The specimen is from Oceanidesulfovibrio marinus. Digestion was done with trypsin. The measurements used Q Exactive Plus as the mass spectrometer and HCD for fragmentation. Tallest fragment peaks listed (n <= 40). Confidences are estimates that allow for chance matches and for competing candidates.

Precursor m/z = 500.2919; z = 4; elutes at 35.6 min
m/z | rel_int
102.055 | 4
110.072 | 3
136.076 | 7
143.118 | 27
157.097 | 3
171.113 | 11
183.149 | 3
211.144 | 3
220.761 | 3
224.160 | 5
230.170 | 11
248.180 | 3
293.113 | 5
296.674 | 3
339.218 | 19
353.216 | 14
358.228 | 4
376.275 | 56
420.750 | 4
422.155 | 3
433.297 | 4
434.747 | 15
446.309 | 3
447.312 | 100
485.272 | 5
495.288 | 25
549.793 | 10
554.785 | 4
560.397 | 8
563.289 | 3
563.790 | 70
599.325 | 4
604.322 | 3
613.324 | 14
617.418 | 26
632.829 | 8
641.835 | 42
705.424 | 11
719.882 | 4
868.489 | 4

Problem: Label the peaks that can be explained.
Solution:
376.275 y1 +K[+229.1629]
447.312 y2 +A
224.160 y2 2+
560.397 y3 +L
617.418 y4 +G
358.228 b1 +[+229.1629]-Q
495.288 b2 +H
296.674 b3 2+ +P
705.424 b4 +L
353.216 b4 2+
868.489 b5 +Y
434.747 b5 2+
563.790 b7 2+ +EE
613.324 b8 2+ +V
641.835 b9 2+ +G
719.882 b11 2+ +VG
554.785 b7-H2O 2+
604.322 b8-H2O 2+
632.829 b9-H2O 2+
143.118 int. GL-CO
157.097 int. VG
171.113 int. GL
183.149 int. PL-CO
211.144 int. PL
293.113 int. YE
422.155 int. YEE
102.055 immonium E
110.072 immonium H
136.076 immonium Y
230.170 cleaved tag

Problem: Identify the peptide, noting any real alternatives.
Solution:
1. [+229.1629]-QHPLYEEVGVGLAK[+229.1629] 0.99

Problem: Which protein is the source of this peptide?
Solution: M18 family aminopeptidase (E8L03_10840, A0ABX6NFK7), residues 107 to 120 (other genes whose proteins hold it: 1).